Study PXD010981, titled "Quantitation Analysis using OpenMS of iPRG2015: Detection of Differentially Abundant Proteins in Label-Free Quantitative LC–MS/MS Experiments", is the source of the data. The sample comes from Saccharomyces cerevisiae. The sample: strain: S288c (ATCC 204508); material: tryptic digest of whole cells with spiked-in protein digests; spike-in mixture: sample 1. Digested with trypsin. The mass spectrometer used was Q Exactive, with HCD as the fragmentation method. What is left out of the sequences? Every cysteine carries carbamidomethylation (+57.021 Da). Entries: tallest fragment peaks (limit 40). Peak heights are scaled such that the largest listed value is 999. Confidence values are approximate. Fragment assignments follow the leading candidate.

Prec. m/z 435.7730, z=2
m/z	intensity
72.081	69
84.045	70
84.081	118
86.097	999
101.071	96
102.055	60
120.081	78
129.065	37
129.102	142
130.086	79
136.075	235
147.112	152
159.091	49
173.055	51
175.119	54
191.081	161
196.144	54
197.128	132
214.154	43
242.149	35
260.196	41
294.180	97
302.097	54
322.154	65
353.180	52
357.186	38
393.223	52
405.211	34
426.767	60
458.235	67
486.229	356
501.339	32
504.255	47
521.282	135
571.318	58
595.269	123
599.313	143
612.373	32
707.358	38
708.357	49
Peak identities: 84.045 Q-NH3 immonium; 84.081 K-NH3 immonium; 86.097 L/I immonium; 101.071 a1; 129.102 y1-H2O; 130.086 y1-NH3; 147.112 y1; 214.154 a2; 242.149 b2; 260.196 y2; 353.180 b3-NH3; 426.767 p-H2O++; 501.339 y4; 612.373 y5-NH3
ID: QIQLQLK
Confidence in the match: 98%
Other candidates: none
Modifications: none | Theoretical neutral mass: 869.5335 Da | Mass error: -2.3 ppm | Share of listed intensity explained: 45% | Organism: Saccharomyces cerevisiae | Precursor neutral mass: 869.531 Da | Order not fixed by the main ion series: Q1-I2, L4-Q5